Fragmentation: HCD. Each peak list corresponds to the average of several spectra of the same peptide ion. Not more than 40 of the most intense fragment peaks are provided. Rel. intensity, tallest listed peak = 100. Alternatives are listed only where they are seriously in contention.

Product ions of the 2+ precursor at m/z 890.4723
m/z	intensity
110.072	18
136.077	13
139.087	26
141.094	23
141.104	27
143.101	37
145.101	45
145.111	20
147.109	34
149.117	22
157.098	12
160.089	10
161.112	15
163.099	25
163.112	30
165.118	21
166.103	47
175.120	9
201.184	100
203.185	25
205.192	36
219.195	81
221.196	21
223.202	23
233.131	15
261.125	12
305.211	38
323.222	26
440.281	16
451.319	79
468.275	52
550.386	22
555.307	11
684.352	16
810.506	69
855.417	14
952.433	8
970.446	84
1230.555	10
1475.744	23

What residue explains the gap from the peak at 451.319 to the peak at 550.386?
A gap of 99.067 fits valine (V), residue mass 99.068.

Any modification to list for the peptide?
Yes, namely an iTRAQ 8-plex tag on the N-terminus and an iTRAQ 8-plex tag on K10.

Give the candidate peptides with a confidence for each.
[+304.2054]-YSEGNDPYVK[+304.2054], high

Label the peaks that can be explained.
| m/z | ion |
|---|---|
| 136.077 | immonium Y |
| 305.211 | whole tag |
| 440.281 | a1 |
| 451.319 | y1 |
| 468.275 | b1 |
| 550.386 | y2 |
| 555.307 | b2 |
| 684.352 | b3 |
| 810.506 | y4 |
| 855.417 | b5 |
| 952.433 | b6-H2O |
| 970.446 | b6 |
| 1230.555 | b8 |

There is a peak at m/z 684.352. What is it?
m/z 684.352 = b3; the first 3 residues (YSE), charge 1+.

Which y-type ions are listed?
y1, y2 and y4.

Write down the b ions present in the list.
b1, b2, b3, b5, b6 and b8.